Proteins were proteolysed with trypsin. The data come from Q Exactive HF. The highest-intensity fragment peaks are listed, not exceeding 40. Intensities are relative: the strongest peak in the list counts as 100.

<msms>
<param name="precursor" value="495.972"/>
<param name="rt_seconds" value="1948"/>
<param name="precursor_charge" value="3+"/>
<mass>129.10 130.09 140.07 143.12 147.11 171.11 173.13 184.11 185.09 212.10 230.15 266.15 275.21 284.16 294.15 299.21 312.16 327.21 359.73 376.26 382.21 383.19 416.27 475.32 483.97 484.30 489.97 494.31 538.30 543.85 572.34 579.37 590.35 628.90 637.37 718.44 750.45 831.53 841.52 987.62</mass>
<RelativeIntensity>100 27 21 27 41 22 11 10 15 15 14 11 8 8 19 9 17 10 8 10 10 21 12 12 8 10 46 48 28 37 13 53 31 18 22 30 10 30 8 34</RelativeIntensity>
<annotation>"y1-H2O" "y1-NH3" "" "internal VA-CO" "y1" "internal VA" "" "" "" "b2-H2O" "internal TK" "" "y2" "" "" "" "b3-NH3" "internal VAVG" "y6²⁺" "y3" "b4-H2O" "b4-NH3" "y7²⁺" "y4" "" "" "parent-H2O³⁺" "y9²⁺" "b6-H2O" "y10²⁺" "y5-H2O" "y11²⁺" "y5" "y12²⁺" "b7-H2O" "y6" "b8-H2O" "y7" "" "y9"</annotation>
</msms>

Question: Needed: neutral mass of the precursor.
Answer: In daltons, 1484.894, from (m/z − 1.00728) × 3.

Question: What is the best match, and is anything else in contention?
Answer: {"QTVAVGVIKDVTKK": "confident"}